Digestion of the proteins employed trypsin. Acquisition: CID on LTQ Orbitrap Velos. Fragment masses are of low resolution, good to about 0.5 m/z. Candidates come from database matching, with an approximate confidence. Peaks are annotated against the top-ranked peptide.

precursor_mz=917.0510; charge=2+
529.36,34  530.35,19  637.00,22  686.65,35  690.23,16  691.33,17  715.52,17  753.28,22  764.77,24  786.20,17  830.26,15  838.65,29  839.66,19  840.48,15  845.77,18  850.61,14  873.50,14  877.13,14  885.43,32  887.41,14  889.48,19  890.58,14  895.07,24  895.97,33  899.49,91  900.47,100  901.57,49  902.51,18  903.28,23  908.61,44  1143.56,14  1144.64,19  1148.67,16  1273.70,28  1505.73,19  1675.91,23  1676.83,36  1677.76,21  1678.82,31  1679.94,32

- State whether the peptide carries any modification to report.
  Yes, it bears a TMT 6/10/11-plex tag on the N-terminus and a TMT 6/10/11-plex tag on K2.

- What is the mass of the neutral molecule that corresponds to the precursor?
  Mass (neutral) 1832.087 Da, computed as (m/z − 1.00728) × 2.

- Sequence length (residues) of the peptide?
  A total of 13 residues.

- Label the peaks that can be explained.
  690.23 = y(6), 753.28 = y(12)²⁺, 1143.56 = b(7), 637.00 = b(8)²⁺ +E, 873.50 = y(8)-NH3, 715.52 = a(3), 686.65 = b(2) or b(9)²⁺, 830.26 = b(12)²⁺ or b(4)

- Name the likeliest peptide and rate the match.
  1. [+229.1629]-VK[+229.1629]GSIAEEVSSIR (confidence 0.99)

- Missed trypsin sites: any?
  1, on the C-terminal side of K2.

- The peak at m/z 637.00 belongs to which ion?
  Ion b(8)²⁺ is the peak at m/z 637.00: the first 8 residues (VKGSIAEE), charge 2+.